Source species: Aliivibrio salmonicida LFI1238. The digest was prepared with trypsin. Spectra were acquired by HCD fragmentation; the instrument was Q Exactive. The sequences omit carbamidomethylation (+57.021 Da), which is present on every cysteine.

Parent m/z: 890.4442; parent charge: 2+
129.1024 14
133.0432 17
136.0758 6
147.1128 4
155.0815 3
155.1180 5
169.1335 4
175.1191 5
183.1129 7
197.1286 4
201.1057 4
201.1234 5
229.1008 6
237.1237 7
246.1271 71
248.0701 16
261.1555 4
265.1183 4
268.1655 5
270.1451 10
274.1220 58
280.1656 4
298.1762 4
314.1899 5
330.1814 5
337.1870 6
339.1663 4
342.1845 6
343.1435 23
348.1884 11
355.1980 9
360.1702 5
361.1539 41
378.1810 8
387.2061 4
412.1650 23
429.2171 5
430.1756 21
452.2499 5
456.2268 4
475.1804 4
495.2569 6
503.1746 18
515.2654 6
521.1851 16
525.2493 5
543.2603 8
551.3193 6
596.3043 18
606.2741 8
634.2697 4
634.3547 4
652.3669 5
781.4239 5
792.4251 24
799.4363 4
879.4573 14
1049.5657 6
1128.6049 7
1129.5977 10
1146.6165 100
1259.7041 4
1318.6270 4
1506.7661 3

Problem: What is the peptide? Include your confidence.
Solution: CLSCIPGLSPVTFSNK
ID confidence: near certain, 99%
Other candidates: n/a

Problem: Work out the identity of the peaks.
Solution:
- y11, 1146.6165
- a2, 246.1271
- b2, 274.1220
- b3, 361.1539
- y7, 792.4251
- b3-H2O, 343.1435
- y5, 596.3043
- b4-H2O, 503.1746
- a1, 133.0432
- int SC, 248.0701
- b4, 521.1851
- y1-H2O, 129.1024
- y8, 879.4573
- y3, 348.1884
- y11-NH3, 1129.5977
- int PGLS, 355.1980
- a5, 606.2741
- y11-H2O, 1128.6049
- int LS-H2O, 183.1129
- y4, 495.2569
- y10, 1049.5657
- int PGLSPV, 551.3193
- int LS, 201.1234
- y3-H2O, 330.1814
- int PGLSP, 452.2499
- int IPG, 268.1655
- y12, 1259.7041
- int PV-CO, 169.1335
- b5, 634.2697
- y1, 147.1128
- int LSP, 298.1762
- int LSP-H2O, 280.1656
- int PV, 197.1286
- y2, 261.1555
- int PG, 155.0815
- y14, 1506.7661

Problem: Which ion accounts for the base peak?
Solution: Ion: y11. m/z: 1146.6165. Corresponds to the last 11 residues (PGLSPVTFSNK), charge 1+.

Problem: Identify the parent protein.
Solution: Aminotransferase class-V (VSAL_I0445, B6ELR7), residues 197 to 212.

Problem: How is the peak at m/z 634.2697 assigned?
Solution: The peak at m/z 634.2697 is b5: the first 5 residues (CLSCI), charge 1+.